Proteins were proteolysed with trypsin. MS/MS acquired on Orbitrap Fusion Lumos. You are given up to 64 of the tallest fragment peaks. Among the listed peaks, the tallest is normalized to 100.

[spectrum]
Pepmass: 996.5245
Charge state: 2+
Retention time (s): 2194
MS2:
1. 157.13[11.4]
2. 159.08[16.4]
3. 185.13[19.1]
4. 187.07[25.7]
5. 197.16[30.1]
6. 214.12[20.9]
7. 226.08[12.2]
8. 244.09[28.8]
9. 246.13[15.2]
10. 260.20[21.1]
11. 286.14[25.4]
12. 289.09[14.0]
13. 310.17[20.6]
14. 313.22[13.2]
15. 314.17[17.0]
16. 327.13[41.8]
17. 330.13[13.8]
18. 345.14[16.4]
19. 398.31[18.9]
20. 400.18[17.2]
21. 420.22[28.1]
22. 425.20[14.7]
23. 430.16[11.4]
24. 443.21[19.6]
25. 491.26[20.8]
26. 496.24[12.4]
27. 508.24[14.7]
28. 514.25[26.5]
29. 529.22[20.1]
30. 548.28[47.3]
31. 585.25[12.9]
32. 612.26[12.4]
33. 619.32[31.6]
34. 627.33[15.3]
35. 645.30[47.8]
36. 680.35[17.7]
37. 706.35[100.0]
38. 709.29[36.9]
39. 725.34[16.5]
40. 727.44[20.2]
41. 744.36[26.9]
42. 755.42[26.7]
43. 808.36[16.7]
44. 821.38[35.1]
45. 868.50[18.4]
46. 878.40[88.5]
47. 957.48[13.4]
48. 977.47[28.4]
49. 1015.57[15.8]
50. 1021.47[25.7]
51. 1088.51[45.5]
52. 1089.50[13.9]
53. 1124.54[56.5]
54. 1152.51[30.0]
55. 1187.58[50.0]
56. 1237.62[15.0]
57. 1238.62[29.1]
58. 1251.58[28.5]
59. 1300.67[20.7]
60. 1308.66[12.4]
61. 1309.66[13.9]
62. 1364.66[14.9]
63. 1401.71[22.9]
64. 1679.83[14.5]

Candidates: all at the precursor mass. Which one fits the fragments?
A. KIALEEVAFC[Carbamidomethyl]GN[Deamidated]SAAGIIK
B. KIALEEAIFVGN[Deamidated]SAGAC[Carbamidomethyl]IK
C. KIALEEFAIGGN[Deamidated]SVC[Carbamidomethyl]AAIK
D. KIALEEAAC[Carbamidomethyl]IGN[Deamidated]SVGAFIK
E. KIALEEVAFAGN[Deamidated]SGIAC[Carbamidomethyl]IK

Option B. Compare the matched b and y ions: 5 for A, 17 for B, 6 for C, 7 for D and 7 for E.

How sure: 98%
Ions assigned: y7 at 706.35, y9 at 878.40, y11 at 1124.54, y5 at 548.28, y8 at 821.38, y6 at 619.32, y10 at 977.47, y3 at 420.22, b7 at 755.42, y2 at 260.20, y4 at 491.26, int(ALEE) at 443.21, b8 at 868.50, int(ALE) at 314.17, b9 at 1015.57, y12 at 1237.62, y16 at 1679.83, int(GAC[Carbamidomethyl]) at 289.09, y13 isotope at 1309.66, int(EEA) at 330.13, b3 at 313.22, y13 at 1308.66